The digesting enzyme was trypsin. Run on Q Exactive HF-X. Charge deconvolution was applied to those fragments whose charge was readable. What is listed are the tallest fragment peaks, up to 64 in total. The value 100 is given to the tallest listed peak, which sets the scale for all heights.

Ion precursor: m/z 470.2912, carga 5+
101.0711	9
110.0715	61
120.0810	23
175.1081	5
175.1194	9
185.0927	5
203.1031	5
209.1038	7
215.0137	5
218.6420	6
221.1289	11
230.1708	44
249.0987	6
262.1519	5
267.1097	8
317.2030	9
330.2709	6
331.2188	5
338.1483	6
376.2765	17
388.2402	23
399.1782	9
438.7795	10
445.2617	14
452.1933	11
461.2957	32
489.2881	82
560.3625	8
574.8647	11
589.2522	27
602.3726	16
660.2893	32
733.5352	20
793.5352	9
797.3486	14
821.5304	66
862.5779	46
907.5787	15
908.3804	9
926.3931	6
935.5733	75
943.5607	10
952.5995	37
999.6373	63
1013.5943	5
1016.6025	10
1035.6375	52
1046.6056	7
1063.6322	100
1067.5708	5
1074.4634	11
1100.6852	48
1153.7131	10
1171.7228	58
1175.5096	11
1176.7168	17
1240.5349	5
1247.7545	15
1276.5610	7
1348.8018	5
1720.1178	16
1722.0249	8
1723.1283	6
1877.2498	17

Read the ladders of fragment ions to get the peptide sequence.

From precursor m/z 470.2912 and charge 5+, the neutral mass comes to 2346.420 Da.

Reading from the C-terminal end, the y series starts at water plus a proton (19.018):
y1 376.2765: +357.2587 = K(+229.16)
y2 733.5352: +357.2587 = K(+229.16)
y3 862.5779: +129.0427 = E
y4 999.6373: +137.0594 = H
y5 1100.6852: +101.0479 = T
y6 1171.7228: +71.0376 = A
Last y -> MH+ (whole peptide): 1175.70 = an unassigned stretch

Beginning at a proton (1.007), read the b ions from the N-terminus:
b1 317.2030: +316.1957 = S with the terminal +229.16
b3 821.5304: +504.3274 = perhaps F + K(+229.16) (order unknown)
b4 935.5733: +114.0429 = N
b5 1063.6322: +128.0589 = Q
b6 1176.7168: +113.0846 = L/I
b7 1247.7545: +71.0377 = A
b8 1348.8018: +101.0473 = T

Result: (+229.16)-S[gap 504.3274]NQLATHEK(+229.16)K(+229.16), incomplete where a mass is shown. Read L as L or I.

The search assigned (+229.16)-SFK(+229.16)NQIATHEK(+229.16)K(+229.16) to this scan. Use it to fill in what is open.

504.3274: FK(+229.16), 504.326 by calculation
Calculated mass 2346.419 Da; observed 2346.420 Da.

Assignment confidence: firm, 99%
Peak annotations:
m/z 376.2765: y1 +K(+229.16)
m/z 733.5352: y2 +K(+229.16)
m/z 862.5779: y3 +E
m/z 999.6373: y4 +H
m/z 1100.6852: y5 +T
m/z 1171.7228: y6 +A
m/z 317.2030: b1 +(+229.16)-S
m/z 821.5304: b3 +FK(+229.16)
m/z 935.5733: b4 +N
m/z 1063.6322: b5 +Q
m/z 1176.7168: b6 +I
m/z 1247.7545: b7 +A
m/z 1348.8018: b8 +T
m/z 1153.7131: y6-H2O
m/z 1046.6056: b5-NH3
m/z 793.5352: a3
m/z 907.5787: a4
m/z 1035.6375: a5
m/z 249.0987: internal HE-H2O
m/z 267.1097: internal HE
m/z 101.0711: immonium Q
m/z 110.0715: immonium H
m/z 120.0810: immonium F
m/z 230.1708: cleaved tag